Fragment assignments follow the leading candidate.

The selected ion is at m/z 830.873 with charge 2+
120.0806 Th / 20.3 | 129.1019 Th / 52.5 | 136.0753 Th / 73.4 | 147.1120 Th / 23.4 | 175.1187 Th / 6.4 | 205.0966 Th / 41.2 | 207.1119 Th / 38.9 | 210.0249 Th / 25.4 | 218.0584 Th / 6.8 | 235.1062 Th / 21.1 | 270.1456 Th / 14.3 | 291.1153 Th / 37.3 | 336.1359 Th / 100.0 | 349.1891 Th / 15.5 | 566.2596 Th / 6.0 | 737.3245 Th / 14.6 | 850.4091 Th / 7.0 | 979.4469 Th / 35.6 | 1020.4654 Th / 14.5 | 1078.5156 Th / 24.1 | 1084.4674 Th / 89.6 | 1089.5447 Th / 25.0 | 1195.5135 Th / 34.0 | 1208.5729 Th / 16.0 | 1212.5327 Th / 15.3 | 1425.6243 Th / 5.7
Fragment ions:
mz,ion
120.08,imm(F)
129.10,y1-H2O
147.11,y1
205.10,b2
336.14,b3
566.26,y5
1020.47,y11-CH4SO
1084.47,y11
1212.53,y12
ID: GFMIQGGGFEAGM(ox)SQK
Match confidence: very likely
PTMs: oxidation on M13
Molecular formula: C71H109N19O23S2
Monoisotopic mass: 1659.7385 Da
Explained intensity: 48%
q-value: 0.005
Protein match: Peptidyl-prolyl cis-trans isomerase (ppiB, Q88IU6)
Position in protein: 49-64
Measured neutral mass: 1659.731 Da
Residues the ladder does not order: G1-F2, G6-A11, G12-Q15

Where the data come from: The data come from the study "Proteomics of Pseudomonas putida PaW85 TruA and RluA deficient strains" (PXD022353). The sample comes from Pseudomonas putida KT2440. Conditions of this sample: strain: PaW85 (KT2440 isogenic); material: whole cells; genotype: rluA deletion; medium: M9 glucose + casamino acids; time: mid-log phase. Enzymatic digestion was performed using trypsin. Run on LTQ Orbitrap XL.